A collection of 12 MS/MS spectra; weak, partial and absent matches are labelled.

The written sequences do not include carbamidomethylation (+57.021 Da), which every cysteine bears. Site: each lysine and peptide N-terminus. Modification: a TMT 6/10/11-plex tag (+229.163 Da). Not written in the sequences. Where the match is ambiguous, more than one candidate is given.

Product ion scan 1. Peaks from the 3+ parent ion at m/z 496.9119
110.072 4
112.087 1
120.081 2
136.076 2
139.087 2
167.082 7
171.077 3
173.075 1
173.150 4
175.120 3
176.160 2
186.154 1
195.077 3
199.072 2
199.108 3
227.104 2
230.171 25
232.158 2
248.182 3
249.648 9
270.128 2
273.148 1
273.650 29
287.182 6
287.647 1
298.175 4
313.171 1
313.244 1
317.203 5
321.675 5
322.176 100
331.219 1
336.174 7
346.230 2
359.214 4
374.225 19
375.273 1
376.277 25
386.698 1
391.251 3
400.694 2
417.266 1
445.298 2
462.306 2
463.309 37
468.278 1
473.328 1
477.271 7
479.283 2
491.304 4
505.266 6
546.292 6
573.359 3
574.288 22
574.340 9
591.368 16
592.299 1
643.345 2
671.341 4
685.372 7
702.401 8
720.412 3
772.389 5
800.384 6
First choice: SGMS[+79.9663]PEQSK
Reliability: confident
Not ruled out: none
Assigned peaks:
110.072 4 unassigned
112.087 1 unassigned
120.081 2 unassigned
136.076 2 unassigned
139.087 2 unassigned
167.082 7 unassigned
171.077 3 unassigned
173.075 1 unassigned
173.150 4 unassigned
175.120 3 unassigned
176.160 2 unassigned
186.154 1 unassigned
195.077 3 unassigned
199.072 2 unassigned
199.108 3 unassigned
227.104 2 unassigned
230.171 25 cleaved tag
232.158 2 y2(2+)
248.182 3 unassigned
249.648 9 unassigned
270.128 2 unassigned
273.148 1 unassigned
273.650 29 unassigned
287.182 6 y3-H2O(2+)
287.647 1 unassigned
298.175 4 unassigned
313.171 1 unassigned
313.244 1 unassigned
317.203 5 b1
321.675 5 unassigned
322.176 100 unassigned
331.219 1 unassigned
336.174 7 unassigned
346.230 2 a2
359.214 4 unassigned
374.225 19 b2
375.273 1 unassigned
376.277 25 y1
386.698 1 unassigned
391.251 3 unassigned
400.694 2 unassigned
417.266 1 unassigned
445.298 2 y2-H2O
462.306 2 unassigned
463.309 37 y2
468.278 1 unassigned
473.328 1 unassigned
477.271 7 a3
479.283 2 unassigned
491.304 4 unassigned
505.266 6 b3
546.292 6 unassigned
573.359 3 y3-H2O
574.288 22 b4-H3PO4
574.340 9 y3-NH3
591.368 16 y3
592.299 1 unassigned
643.345 2 unassigned
671.341 4 b5-H3PO4
685.372 7 unassigned
702.401 8 y4-H2O
720.412 3 y4
772.389 5 unassigned
800.384 6 b6-H3PO4

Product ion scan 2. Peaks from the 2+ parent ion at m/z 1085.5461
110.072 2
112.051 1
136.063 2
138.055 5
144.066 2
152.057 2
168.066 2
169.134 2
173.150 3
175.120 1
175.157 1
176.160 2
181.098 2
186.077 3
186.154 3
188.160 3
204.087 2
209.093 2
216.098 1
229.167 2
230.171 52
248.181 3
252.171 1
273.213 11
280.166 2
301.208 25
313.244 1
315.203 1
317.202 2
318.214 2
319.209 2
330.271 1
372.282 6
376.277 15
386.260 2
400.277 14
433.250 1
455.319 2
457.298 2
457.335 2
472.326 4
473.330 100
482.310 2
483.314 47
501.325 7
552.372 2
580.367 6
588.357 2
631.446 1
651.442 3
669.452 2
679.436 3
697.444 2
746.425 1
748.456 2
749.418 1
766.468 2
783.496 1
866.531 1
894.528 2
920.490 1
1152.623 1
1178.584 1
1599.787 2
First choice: AVTPVS[+79.9663]QGSNSSSADPK
Reliability: fairly confident
Not ruled out: AVT[+79.9663]PVSQGSNSSSADPK (doubtful)
Too few site-determining ions to place the modification firmly.
Assigned peaks under the best match:
110.072 2 unassigned
112.051 1 unassigned
136.063 2 unassigned
138.055 5 unassigned
144.066 2 unassigned
152.057 2 unassigned
168.066 2 unassigned
169.134 2 unassigned
173.150 3 unassigned
175.120 1 unassigned
175.157 1 unassigned
176.160 2 unassigned
181.098 2 unassigned
186.077 3 unassigned
186.154 3 unassigned
188.160 3 unassigned
204.087 2 unassigned
209.093 2 unassigned
216.098 1 unassigned
229.167 2 unassigned
230.171 52 cleaved tag
248.181 3 unassigned
252.171 1 unassigned
273.213 11 a1
280.166 2 unassigned
301.208 25 b1
313.244 1 unassigned
315.203 1 unassigned
317.202 2 unassigned
318.214 2 unassigned
319.209 2 unassigned
330.271 1 unassigned
372.282 6 a2
376.277 15 y1
386.260 2 unassigned
400.277 14 b2
433.250 1 unassigned
455.319 2 y2-H2O
457.298 2 unassigned
457.335 2 unassigned
472.326 4 unassigned
473.330 100 y2
482.310 2 unassigned
483.314 47 b3-H2O
501.325 7 b3
552.372 2 unassigned
580.367 6 b4-H2O
588.357 2 y3
631.446 1 unassigned
651.442 3 unassigned
669.452 2 a5
679.436 3 b5-H2O
697.444 2 b5
746.425 1 y5
748.456 2 unassigned
749.418 1 unassigned
766.468 2 b6-H3PO4
783.496 1 unassigned
866.531 1 unassigned
894.528 2 b7-H3PO4
920.490 1 y7
1152.623 1 b10-H3PO4
1178.584 1 y10
1599.787 2 b15-H3PO4

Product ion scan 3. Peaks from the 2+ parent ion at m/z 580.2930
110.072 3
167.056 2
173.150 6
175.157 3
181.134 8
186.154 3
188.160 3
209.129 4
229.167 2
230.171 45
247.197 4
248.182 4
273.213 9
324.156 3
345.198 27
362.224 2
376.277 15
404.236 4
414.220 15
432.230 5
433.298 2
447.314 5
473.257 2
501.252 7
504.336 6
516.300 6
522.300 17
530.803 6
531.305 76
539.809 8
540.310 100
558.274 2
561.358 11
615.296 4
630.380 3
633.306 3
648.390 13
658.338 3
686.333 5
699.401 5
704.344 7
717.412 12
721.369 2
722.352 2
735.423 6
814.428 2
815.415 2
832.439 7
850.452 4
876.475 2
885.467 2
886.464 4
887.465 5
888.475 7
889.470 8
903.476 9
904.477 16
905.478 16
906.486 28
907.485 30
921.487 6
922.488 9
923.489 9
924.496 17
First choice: DS[+79.9663]SGGAK
Reliability: leaning
Not ruled out: DSS[+79.9663]GGAK (doubtful)
Too few site-determining ions to place the modification firmly.
Assigned peaks under the best match:
110.072 3 unassigned
167.056 2 unassigned
173.150 6 unassigned
175.157 3 unassigned
181.134 8 unassigned
186.154 3 unassigned
188.160 3 unassigned
209.129 4 unassigned
229.167 2 unassigned
230.171 45 cleaved tag
247.197 4 unassigned
248.182 4 unassigned
273.213 9 unassigned
324.156 3 unassigned
345.198 27 b1
362.224 2 unassigned
376.277 15 y1
404.236 4 unassigned
414.220 15 b2-H3PO4
432.230 5 unassigned
433.298 2 unassigned
447.314 5 y2
473.257 2 unassigned
501.252 7 b3-H3PO4
504.336 6 y3
516.300 6 unassigned
522.300 17 unassigned
530.803 6 unassigned
531.305 76 prec-H3PO4(2+)
539.809 8 unassigned
540.310 100 unassigned
558.274 2 b4-H3PO4
561.358 11 y4
615.296 4 b5-H3PO4
630.380 3 y5-H2O
633.306 3 unassigned
648.390 13 y5
658.338 3 unassigned
686.333 5 b6-H3PO4
699.401 5 unassigned
704.344 7 unassigned
717.412 12 y6-H3PO4
721.369 2 unassigned
722.352 2 unassigned
735.423 6 unassigned
814.428 2 unassigned
815.415 2 unassigned
832.439 7 unassigned
850.452 4 unassigned
876.475 2 unassigned
885.467 2 unassigned
886.464 4 unassigned
887.465 5 unassigned
888.475 7 unassigned
889.470 8 unassigned
903.476 9 unassigned
904.477 16 unassigned
905.478 16 unassigned
906.486 28 unassigned
907.485 30 unassigned
921.487 6 unassigned
922.488 9 unassigned
923.489 9 unassigned
924.496 17 unassigned

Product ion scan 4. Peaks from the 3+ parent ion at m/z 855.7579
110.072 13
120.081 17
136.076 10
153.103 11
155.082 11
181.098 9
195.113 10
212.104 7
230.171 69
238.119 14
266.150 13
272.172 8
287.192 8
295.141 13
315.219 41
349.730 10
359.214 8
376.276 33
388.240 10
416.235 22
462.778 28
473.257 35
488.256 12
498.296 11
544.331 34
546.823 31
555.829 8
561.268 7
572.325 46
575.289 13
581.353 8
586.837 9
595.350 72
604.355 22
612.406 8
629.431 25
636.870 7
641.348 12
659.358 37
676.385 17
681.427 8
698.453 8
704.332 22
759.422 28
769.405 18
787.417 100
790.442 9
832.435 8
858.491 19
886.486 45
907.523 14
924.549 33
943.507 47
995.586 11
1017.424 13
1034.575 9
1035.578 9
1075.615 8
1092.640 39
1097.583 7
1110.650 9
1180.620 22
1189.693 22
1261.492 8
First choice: GEGVSQVGPGT[+79.9663]PPAPES[+79.9663]PRK
Reliability: confident
Not ruled out: none
Assigned peaks:
110.072 13 unassigned
120.081 17 unassigned
136.076 10 unassigned
153.103 11 unassigned
155.082 11 internal GP
181.098 9 unassigned
195.113 10 internal PP
212.104 7 internal GPG
230.171 69 cleaved tag
238.119 14 unassigned
266.150 13 internal PPA
272.172 8 unassigned
287.192 8 b1
295.141 13 unassigned
315.219 41 y3(2+)
349.730 10 y4-H3PO4(2+)
359.214 8 unassigned
376.276 33 y1
388.240 10 a2
416.235 22 b2
462.778 28 y6-H3PO4(2+)
473.257 35 b3
488.256 12 unassigned
498.296 11 y7-H3PO4(2+)
544.331 34 a4
546.823 31 y8-H3PO4(2+)
555.829 8 unassigned
561.268 7 unassigned
572.325 46 b4
575.289 13 unassigned
581.353 8 unassigned
586.837 9 unassigned
595.350 72 y9-H3PO4(2+)
604.355 22 unassigned
612.406 8 y3-NH3
629.431 25 y3
636.870 7 unassigned
641.348 12 b5-H2O
659.358 37 b5
676.385 17 unassigned
681.427 8 unassigned
698.453 8 y4-H3PO4
704.332 22 unassigned
759.422 28 a6
769.405 18 b6-H2O
787.417 100 b6
790.442 9 unassigned
832.435 8 unassigned
858.491 19 a7
886.486 45 b7
907.523 14 unassigned
924.549 33 y6-H3PO4
943.507 47 b8
995.586 11 y7-H3PO4
1017.424 13 unassigned
1034.575 9 unassigned
1035.578 9 unassigned
1075.615 8 unassigned
1092.640 39 y8-H3PO4
1097.583 7 b10
1110.650 9 unassigned
1180.620 22 b11-H3PO4
1189.693 22 y9-H3PO4
1261.492 8 unassigned

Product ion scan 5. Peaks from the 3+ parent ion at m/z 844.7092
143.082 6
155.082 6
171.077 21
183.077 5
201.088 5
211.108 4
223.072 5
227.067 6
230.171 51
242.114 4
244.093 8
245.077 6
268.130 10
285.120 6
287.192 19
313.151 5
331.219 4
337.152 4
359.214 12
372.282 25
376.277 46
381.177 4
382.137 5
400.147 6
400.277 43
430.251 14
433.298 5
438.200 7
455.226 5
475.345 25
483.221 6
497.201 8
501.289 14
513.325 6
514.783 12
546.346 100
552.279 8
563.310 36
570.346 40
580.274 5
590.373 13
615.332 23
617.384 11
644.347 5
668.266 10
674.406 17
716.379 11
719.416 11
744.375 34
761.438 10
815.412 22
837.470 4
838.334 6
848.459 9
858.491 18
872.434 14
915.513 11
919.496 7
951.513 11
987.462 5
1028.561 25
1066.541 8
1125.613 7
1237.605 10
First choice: EAANEAGDS[+79.9663]SQDEAEEDVK
Reliability: tentative
Not ruled out: EAANEAGDSS[+79.9663]QDEAEEDVK (tentative)
Too few site-determining ions to place the modification firmly.
Assigned peaks under the best match:
143.082 6 unassigned
155.082 6 unassigned
171.077 21 unassigned
183.077 5 unassigned
201.088 5 unassigned
211.108 4 unassigned
223.072 5 unassigned
227.067 6 unassigned
230.171 51 cleaved tag
242.114 4 unassigned
244.093 8 internal AGD
245.077 6 unassigned
268.130 10 unassigned
285.120 6 unassigned
287.192 19 unassigned
313.151 5 unassigned
331.219 4 a1
337.152 4 unassigned
359.214 12 b1
372.282 25 unassigned
376.277 46 y1
381.177 4 unassigned
382.137 5 unassigned
400.147 6 unassigned
400.277 43 unassigned
430.251 14 b2
433.298 5 unassigned
438.200 7 unassigned
455.226 5 unassigned
475.345 25 y2
483.221 6 unassigned
497.201 8 unassigned
501.289 14 b3
513.325 6 unassigned
514.783 12 unassigned
546.346 100 unassigned
552.279 8 unassigned
563.310 36 unassigned
570.346 40 unassigned
580.274 5 unassigned
590.373 13 y3
615.332 23 b4
617.384 11 unassigned
644.347 5 unassigned
668.266 10 unassigned
674.406 17 unassigned
716.379 11 a5
719.416 11 y4
744.375 34 b5
761.438 10 unassigned
815.412 22 b6
837.470 4 unassigned
838.334 6 unassigned
848.459 9 y5
858.491 18 unassigned
872.434 14 b7
915.513 11 unassigned
919.496 7 y6
951.513 11 unassigned
987.462 5 b8
1028.561 25 unassigned
1066.541 8 unassigned
1125.613 7 unassigned
1237.605 10 unassigned

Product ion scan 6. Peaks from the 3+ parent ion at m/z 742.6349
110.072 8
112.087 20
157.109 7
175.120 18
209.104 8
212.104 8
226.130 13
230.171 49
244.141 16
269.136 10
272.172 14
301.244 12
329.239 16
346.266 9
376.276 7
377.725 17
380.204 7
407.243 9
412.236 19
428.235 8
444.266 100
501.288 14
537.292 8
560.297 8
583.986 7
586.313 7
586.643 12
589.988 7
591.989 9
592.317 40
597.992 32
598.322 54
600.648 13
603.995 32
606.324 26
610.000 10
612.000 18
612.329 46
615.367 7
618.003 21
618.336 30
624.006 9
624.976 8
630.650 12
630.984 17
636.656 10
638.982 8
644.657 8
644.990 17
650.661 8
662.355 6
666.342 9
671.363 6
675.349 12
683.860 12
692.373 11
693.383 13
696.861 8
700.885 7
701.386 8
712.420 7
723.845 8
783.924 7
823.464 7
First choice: VDGPRS[+79.9663]PS[+79.9663]YGRS[+79.9663]RS[+79.9663]R
Reliability: tentative
Not ruled out: VDGPRS[+79.9663]PS[+79.9663]Y[+79.9663]GRSRS[+79.9663]R (doubtful); VDGPRS[+79.9663]PSY[+79.9663]GRS[+79.9663]RS[+79.9663]R (doubtful)
Too few site-determining ions to place the modification firmly.
Assigned peaks under the best match:
110.072 8 unassigned
112.087 20 immonium R-NH3
157.109 7 y1-H2O
175.120 18 y1
209.104 8 unassigned
212.104 8 unassigned
226.130 13 unassigned
230.171 49 cleaved tag
244.141 16 y2-H3PO4
269.136 10 unassigned
272.172 14 unassigned
301.244 12 a1
329.239 16 b1
346.266 9 unassigned
376.276 7 unassigned
377.725 17 b5(2+)
380.204 7 unassigned
407.243 9 unassigned
412.236 19 b6-H3PO4(2+)
428.235 8 unassigned
444.266 100 b2
501.288 14 b3
537.292 8 unassigned
560.297 8 unassigned
583.986 7 unassigned
586.313 7 unassigned
586.643 12 unassigned
589.988 7 unassigned
591.989 9 unassigned
592.317 40 unassigned
597.992 32 unassigned
598.322 54 unassigned
600.648 13 unassigned
603.995 32 unassigned
606.324 26 unassigned
610.000 10 unassigned
612.000 18 unassigned
612.329 46 unassigned
615.367 7 unassigned
618.003 21 unassigned
618.336 30 unassigned
624.006 9 unassigned
624.976 8 unassigned
630.650 12 unassigned
630.984 17 unassigned
636.656 10 unassigned
638.982 8 unassigned
644.657 8 unassigned
644.990 17 unassigned
650.661 8 unassigned
662.355 6 unassigned
666.342 9 unassigned
671.363 6 unassigned
675.349 12 unassigned
683.860 12 unassigned
692.373 11 unassigned
693.383 13 unassigned
696.861 8 unassigned
700.885 7 unassigned
701.386 8 unassigned
712.420 7 unassigned
723.845 8 unassigned
783.924 7 unassigned
823.464 7 b6-H3PO4

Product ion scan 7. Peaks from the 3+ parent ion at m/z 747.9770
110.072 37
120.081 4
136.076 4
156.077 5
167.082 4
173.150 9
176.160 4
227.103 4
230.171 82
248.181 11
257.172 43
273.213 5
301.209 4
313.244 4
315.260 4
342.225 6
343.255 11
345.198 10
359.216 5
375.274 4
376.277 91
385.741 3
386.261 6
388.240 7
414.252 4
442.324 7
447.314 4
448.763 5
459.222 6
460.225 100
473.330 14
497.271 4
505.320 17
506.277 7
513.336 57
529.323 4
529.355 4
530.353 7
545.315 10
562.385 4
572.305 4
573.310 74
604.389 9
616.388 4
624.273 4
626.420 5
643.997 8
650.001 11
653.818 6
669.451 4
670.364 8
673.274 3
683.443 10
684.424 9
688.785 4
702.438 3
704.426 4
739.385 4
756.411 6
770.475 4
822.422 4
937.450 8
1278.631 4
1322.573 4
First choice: DDLPS[+79.9663]T[+79.9663]DDS[+79.9663]GSGLHK
Reliability: confident
Not ruled out: none
Assigned peaks:
110.072 37 immonium H
120.081 4 unassigned
136.076 4 unassigned
156.077 5 unassigned
167.082 4 unassigned
173.150 9 unassigned
176.160 4 unassigned
227.103 4 unassigned
230.171 82 cleaved tag
248.181 11 unassigned
257.172 43 y2(2+)
273.213 5 unassigned
301.209 4 unassigned
313.244 4 unassigned
315.260 4 unassigned
342.225 6 y4(2+)
343.255 11 unassigned
345.198 10 b1
359.216 5 unassigned
375.274 4 unassigned
376.277 91 y1
385.741 3 y5(2+)
386.261 6 unassigned
388.240 7 unassigned
414.252 4 y6(2+)
442.324 7 unassigned
447.314 4 unassigned
448.763 5 y7-H3PO4(2+)
459.222 6 unassigned
460.225 100 b2
473.330 14 unassigned
497.271 4 unassigned
505.320 17 unassigned
506.277 7 y8-H3PO4(2+)
513.336 57 y2
529.323 4 unassigned
529.355 4 unassigned
530.353 7 unassigned
545.315 10 a3
562.385 4 unassigned
572.305 4 unassigned
573.310 74 b3
604.389 9 unassigned
616.388 4 unassigned
624.273 4 unassigned
626.420 5 y3
643.997 8 unassigned
650.001 11 unassigned
653.818 6 unassigned
669.451 4 unassigned
670.364 8 b4
673.274 3 unassigned
683.443 10 y4
684.424 9 unassigned
688.785 4 unassigned
702.438 3 unassigned
704.426 4 unassigned
739.385 4 b5-H3PO4
756.411 6 unassigned
770.475 4 y5
822.422 4 unassigned
937.450 8 unassigned
1278.631 4 unassigned
1322.573 4 unassigned

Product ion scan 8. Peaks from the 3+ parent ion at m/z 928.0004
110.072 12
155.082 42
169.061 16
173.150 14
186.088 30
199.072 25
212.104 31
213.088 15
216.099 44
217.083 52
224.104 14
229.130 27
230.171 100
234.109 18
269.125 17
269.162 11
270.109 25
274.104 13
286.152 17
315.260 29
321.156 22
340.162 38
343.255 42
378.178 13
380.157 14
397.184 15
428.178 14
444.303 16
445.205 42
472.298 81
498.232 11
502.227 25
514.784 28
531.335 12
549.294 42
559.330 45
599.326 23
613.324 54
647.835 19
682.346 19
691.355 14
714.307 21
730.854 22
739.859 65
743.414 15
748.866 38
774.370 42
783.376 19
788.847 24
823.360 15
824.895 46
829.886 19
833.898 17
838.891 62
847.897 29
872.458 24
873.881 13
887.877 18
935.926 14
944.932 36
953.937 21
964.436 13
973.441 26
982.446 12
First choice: unidentified

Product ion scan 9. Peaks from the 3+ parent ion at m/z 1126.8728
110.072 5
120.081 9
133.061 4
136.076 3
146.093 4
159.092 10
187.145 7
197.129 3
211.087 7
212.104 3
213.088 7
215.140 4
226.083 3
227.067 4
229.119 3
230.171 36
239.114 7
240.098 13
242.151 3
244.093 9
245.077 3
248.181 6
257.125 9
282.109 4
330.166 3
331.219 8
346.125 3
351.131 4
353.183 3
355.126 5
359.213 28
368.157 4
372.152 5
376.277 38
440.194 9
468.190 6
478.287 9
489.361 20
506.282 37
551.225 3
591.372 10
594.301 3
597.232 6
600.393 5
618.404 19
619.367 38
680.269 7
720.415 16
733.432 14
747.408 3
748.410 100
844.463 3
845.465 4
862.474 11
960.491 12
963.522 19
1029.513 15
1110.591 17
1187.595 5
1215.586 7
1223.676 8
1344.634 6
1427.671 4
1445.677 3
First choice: EFLEPDS[+79.9663]WETLDQQQLFTEDELK
Reliability: confident
Not ruled out: none
Assigned peaks:
110.072 5 unassigned
120.081 9 immonium F
133.061 4 unassigned
136.076 3 unassigned
146.093 4 unassigned
159.092 10 immonium W
187.145 7 internal TL-CO
197.129 3 internal TL-H2O
211.087 7 unassigned
212.104 3 unassigned
213.088 7 internal PD
215.140 4 internal TL
226.083 3 unassigned
227.067 4 internal ED-H2O
229.119 3 internal LD
230.171 36 cleaved tag
239.114 7 unassigned
240.098 13 unassigned
242.151 3 internal QL
244.093 9 internal DQ
245.077 3 internal ED
248.181 6 unassigned
257.125 9 internal QQ
282.109 4 unassigned
330.166 3 internal TLD
331.219 8 a1
346.125 3 internal TED
351.131 4 unassigned
353.183 3 unassigned
355.126 5 unassigned
359.213 28 b1
368.157 4 unassigned
372.152 5 internal DQQ
376.277 38 y1
440.194 9 unassigned
468.190 6 unassigned
478.287 9 a2
489.361 20 y2
506.282 37 b2
551.225 3 unassigned
591.372 10 a3
594.301 3 unassigned
597.232 6 unassigned
600.393 5 y3-H2O
618.404 19 y3
619.367 38 b3
680.269 7 unassigned
720.415 16 a4
733.432 14 y4
747.408 3 unassigned
748.410 100 b4
844.463 3 y5-H2O
845.465 4 b5
862.474 11 y5
960.491 12 b6
963.522 19 y6
1029.513 15 b7-H3PO4
1110.591 17 y7
1187.595 5 unassigned
1215.586 7 b8-H3PO4
1223.676 8 y8
1344.634 6 b9-H3PO4
1427.671 4 unassigned
1445.677 3 b10-H3PO4

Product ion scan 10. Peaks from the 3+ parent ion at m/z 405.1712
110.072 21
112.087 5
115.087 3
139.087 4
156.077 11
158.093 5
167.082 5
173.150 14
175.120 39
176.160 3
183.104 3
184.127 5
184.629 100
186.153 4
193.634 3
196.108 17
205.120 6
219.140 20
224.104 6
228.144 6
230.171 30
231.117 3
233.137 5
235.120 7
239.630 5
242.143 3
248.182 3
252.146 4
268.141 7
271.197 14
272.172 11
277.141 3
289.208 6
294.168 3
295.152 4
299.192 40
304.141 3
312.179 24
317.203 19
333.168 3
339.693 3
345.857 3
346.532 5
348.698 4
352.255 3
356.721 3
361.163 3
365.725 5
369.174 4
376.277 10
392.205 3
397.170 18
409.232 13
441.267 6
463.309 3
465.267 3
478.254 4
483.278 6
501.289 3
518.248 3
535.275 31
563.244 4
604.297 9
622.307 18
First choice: S[+79.9663]PSGS[+79.9663]PHR
Reliability: fairly confident
Not ruled out: none
Assigned peaks:
110.072 21 immonium H
112.087 5 immonium R-NH3
115.087 3 unassigned
139.087 4 unassigned
156.077 11 unassigned
158.093 5 y1-NH3
167.082 5 unassigned
173.150 14 unassigned
175.120 39 y1
176.160 3 unassigned
183.104 3 unassigned
184.127 5 unassigned
184.629 100 unassigned
186.153 4 unassigned
193.634 3 unassigned
196.108 17 unassigned
205.120 6 y3(2+)
219.140 20 unassigned
224.104 6 unassigned
228.144 6 unassigned
230.171 30 cleaved tag
231.117 3 unassigned
233.137 5 unassigned
235.120 7 unassigned
239.630 5 y4-H3PO4(2+)
242.143 3 unassigned
248.182 3 unassigned
252.146 4 unassigned
268.141 7 y5-H3PO4(2+)
271.197 14 unassigned
272.172 11 unassigned
277.141 3 unassigned
289.208 6 unassigned
294.168 3 y2-H2O
295.152 4 y2-NH3
299.192 40 unassigned
304.141 3 unassigned
312.179 24 y2
317.203 19 unassigned
333.168 3 unassigned
339.693 3 unassigned
345.857 3 unassigned
346.532 5 unassigned
348.698 4 unassigned
352.255 3 unassigned
356.721 3 unassigned
361.163 3 unassigned
365.725 5 unassigned
369.174 4 a1
376.277 10 unassigned
392.205 3 y3-NH3
397.170 18 b1
409.232 13 y3
441.267 6 unassigned
463.309 3 unassigned
465.267 3 unassigned
478.254 4 y4-H3PO4
483.278 6 b3-H3PO4
501.289 3 unassigned
518.248 3 unassigned
535.275 31 y5-H3PO4
563.244 4 b3-H2O
604.297 9 unassigned
622.307 18 y6-H3PO4

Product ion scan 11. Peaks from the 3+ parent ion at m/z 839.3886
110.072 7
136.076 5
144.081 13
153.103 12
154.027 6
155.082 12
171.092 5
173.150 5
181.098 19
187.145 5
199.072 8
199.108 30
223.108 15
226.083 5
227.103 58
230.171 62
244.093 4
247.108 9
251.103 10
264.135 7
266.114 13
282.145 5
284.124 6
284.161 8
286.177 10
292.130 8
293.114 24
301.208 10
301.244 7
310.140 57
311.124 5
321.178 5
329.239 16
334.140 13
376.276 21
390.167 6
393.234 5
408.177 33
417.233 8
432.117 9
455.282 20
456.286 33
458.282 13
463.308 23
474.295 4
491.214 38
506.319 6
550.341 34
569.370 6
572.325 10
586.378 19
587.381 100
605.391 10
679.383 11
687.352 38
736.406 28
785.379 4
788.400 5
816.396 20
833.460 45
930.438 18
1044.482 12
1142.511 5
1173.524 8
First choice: VENDENNETLS[+79.9663]EPGESSK
Reliability: tentative
Not ruled out: VENDENNET[+79.9663]LSEPGESSK (tentative)
Too few site-determining ions to place the modification firmly.
Assigned peaks under the best match:
110.072 7 unassigned
136.076 5 unassigned
144.081 13 unassigned
153.103 12 unassigned
154.027 6 unassigned
155.082 12 unassigned
171.092 5 unassigned
173.150 5 unassigned
181.098 19 unassigned
187.145 5 unassigned
199.072 8 unassigned
199.108 30 unassigned
223.108 15 unassigned
226.083 5 unassigned
227.103 58 unassigned
230.171 62 cleaved tag
244.093 4 unassigned
247.108 9 unassigned
251.103 10 unassigned
264.135 7 unassigned
266.114 13 internal EPG-H2O
282.145 5 unassigned
284.124 6 internal EPG
284.161 8 unassigned
286.177 10 unassigned
292.130 8 unassigned
293.114 24 unassigned
301.208 10 unassigned
301.244 7 a1
310.140 57 unassigned
311.124 5 unassigned
321.178 5 unassigned
329.239 16 b1
334.140 13 unassigned
376.276 21 y1
390.167 6 unassigned
393.234 5 unassigned
408.177 33 unassigned
417.233 8 y6(2+)
432.117 9 unassigned
455.282 20 unassigned
456.286 33 unassigned
458.282 13 b2
463.308 23 y2
474.295 4 unassigned
491.214 38 unassigned
506.319 6 unassigned
550.341 34 y3
569.370 6 unassigned
572.325 10 b3
586.378 19 unassigned
587.381 100 unassigned
605.391 10 unassigned
679.383 11 y4
687.352 38 b4
736.406 28 y5
785.379 4 unassigned
788.400 5 a5
816.396 20 b5
833.460 45 y6
930.438 18 b6
1044.482 12 b7
1142.511 5 unassigned
1173.524 8 b8

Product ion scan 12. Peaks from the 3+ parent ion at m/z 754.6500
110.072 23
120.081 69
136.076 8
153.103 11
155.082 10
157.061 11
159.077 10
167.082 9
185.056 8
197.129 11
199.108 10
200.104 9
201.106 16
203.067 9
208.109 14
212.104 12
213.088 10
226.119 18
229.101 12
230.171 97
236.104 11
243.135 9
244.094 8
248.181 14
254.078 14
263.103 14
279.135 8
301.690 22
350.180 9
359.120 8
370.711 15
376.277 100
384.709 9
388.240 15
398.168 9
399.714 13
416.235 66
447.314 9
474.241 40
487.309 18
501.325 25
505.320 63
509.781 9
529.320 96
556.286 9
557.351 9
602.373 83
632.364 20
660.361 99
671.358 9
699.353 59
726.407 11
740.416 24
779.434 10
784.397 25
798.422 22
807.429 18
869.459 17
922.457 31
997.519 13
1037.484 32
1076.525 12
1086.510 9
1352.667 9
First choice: GELMFDDSSDS[+79.9663]S[+79.9663]PEK
Reliability: tentative
Not ruled out: GELMFDDSS[+79.9663]DSS[+79.9663]PEK (doubtful); GELMFDDS[+79.9663]SDSS[+79.9663]PEK (doubtful); GELMFDDSS[+79.9663]DS[+79.9663]SPEK (doubtful)
Too few site-determining ions to place the modification firmly.
Assigned peaks under the best match:
110.072 23 unassigned
120.081 69 immonium F
136.076 8 unassigned
153.103 11 unassigned
155.082 10 unassigned
157.061 11 unassigned
159.077 10 unassigned
167.082 9 unassigned
185.056 8 internal DS-H2O
197.129 11 unassigned
199.108 10 unassigned
200.104 9 unassigned
201.106 16 unassigned
203.067 9 internal DS
208.109 14 unassigned
212.104 12 unassigned
213.088 10 unassigned
226.119 18 unassigned
229.101 12 unassigned
230.171 97 cleaved tag
236.104 11 unassigned
243.135 9 internal EL
244.094 8 unassigned
248.181 14 unassigned
254.078 14 unassigned
263.103 14 internal FD
279.135 8 unassigned
301.690 22 y3(2+)
350.180 9 unassigned
359.120 8 unassigned
370.711 15 unassigned
376.277 100 y1
384.709 9 unassigned
388.240 15 a2
398.168 9 unassigned
399.714 13 unassigned
416.235 66 b2
447.314 9 unassigned
474.241 40 unassigned
487.309 18 y2-H2O
501.325 25 a3
505.320 63 y2
509.781 9 unassigned
529.320 96 b3
556.286 9 unassigned
557.351 9 unassigned
602.373 83 y3
632.364 20 a4
660.361 99 b4
671.358 9 unassigned
699.353 59 unassigned
726.407 11 unassigned
740.416 24 unassigned
779.434 10 a5
784.397 25 unassigned
798.422 22 unassigned
807.429 18 b5
869.459 17 unassigned
922.457 31 b6
997.519 13 unassigned
1037.484 32 b7
1076.525 12 unassigned
1086.510 9 unassigned
1352.667 9 unassigned

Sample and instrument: The sample originates from Mus musculus.